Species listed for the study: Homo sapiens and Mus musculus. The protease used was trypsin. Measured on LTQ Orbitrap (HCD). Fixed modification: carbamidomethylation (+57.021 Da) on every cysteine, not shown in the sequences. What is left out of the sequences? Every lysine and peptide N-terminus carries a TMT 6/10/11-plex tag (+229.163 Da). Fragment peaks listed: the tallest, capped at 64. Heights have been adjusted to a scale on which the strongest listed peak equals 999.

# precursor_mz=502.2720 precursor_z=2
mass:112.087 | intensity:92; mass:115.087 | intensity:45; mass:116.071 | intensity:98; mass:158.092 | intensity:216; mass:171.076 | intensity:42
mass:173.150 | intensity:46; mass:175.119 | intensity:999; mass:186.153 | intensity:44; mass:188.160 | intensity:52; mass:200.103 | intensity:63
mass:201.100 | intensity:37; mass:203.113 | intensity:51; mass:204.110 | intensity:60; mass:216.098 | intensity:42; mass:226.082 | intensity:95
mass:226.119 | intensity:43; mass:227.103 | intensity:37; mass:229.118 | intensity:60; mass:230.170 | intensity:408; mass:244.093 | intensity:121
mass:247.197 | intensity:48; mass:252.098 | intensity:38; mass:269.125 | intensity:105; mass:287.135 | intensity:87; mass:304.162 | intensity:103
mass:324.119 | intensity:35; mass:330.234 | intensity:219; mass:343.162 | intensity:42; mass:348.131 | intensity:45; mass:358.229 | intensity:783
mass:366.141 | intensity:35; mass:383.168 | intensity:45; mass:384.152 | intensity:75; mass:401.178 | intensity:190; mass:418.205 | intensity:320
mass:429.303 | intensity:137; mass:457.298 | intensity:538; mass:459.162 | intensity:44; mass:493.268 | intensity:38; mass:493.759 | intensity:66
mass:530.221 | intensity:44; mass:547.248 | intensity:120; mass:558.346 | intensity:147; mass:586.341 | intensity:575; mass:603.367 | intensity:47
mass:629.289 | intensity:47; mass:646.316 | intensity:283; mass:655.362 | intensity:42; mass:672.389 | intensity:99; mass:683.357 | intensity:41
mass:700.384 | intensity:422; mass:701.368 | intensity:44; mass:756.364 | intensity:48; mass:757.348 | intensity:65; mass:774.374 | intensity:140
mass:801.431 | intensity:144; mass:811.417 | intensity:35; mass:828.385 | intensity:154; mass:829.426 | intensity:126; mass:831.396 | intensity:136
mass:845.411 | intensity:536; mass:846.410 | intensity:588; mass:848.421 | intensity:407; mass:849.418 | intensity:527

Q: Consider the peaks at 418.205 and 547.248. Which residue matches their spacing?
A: The distance between the peaks is 129.043, which fits the residue mass of glutamate (E), 129.043.

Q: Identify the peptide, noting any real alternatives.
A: QVEDAGR (high)

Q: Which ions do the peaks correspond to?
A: 175.119: y1 | 418.205: y4 | 547.248: y5 | 646.316: y6 | 358.229: b1 | 457.298: b2 | 586.341: b3 | 701.368: b4 | 829.426: b6 | 158.092: y1-NH3 | 401.178: y4-NH3 | 530.221: y5-NH3 | 629.289: y6-NH3 | 683.357: b4-H2O | 811.417: b6-H2O | 330.234: a1 | 429.303: a2 | 558.346: a3 | 801.431: a6 | 493.268: parent-H2O^2 | 493.759: parent-NH3^2 | 229.118: int VE | 244.093: int DAG | 112.087: Imm-R-NH3 | 230.170: tag ion